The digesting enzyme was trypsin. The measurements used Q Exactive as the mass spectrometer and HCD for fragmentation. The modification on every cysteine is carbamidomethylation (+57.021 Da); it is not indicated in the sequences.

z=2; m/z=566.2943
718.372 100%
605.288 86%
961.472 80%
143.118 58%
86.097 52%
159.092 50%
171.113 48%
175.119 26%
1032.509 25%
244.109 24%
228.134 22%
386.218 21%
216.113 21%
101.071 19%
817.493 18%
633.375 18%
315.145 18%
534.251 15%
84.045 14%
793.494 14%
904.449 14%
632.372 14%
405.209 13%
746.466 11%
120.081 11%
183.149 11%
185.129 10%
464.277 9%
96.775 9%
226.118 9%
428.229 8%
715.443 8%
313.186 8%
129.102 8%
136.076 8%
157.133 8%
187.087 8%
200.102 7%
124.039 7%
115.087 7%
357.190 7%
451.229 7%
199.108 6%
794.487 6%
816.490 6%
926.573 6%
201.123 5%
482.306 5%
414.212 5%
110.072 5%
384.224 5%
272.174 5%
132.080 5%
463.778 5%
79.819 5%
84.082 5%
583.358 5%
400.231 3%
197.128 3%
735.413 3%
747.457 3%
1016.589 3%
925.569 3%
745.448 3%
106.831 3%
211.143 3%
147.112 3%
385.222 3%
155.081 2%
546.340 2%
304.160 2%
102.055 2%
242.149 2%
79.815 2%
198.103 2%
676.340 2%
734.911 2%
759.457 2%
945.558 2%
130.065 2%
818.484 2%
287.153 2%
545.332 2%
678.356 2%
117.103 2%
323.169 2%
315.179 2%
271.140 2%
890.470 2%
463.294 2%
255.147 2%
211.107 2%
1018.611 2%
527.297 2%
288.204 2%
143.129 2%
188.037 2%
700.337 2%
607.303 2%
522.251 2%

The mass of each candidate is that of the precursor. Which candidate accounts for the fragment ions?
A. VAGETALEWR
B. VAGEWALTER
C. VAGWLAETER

Answer: C, VAGWLAETER. Matches (b and y ions) = 6 for A, 8 for B and 13 for C.

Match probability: 0.99
Explained peaks:
y1	175.119
y2	304.160
y3	405.209
y4	534.251
y5	605.288
y6	718.372
y7	904.449
y8	961.472
y9	1032.509
b2	171.113
b3	228.134
b4	414.212
b5	527.297
a2	143.118
a4	386.218
internal-LA-28	157.133
internal-LA	185.129
internal-GW-28	216.113
internal-GW	244.109
internal-AGW	315.145
internal-GWL	357.190
internal-AGWL	428.229
immonium E-18	84.045
immonium L/I	86.097
immonium E	102.055
immonium W	159.092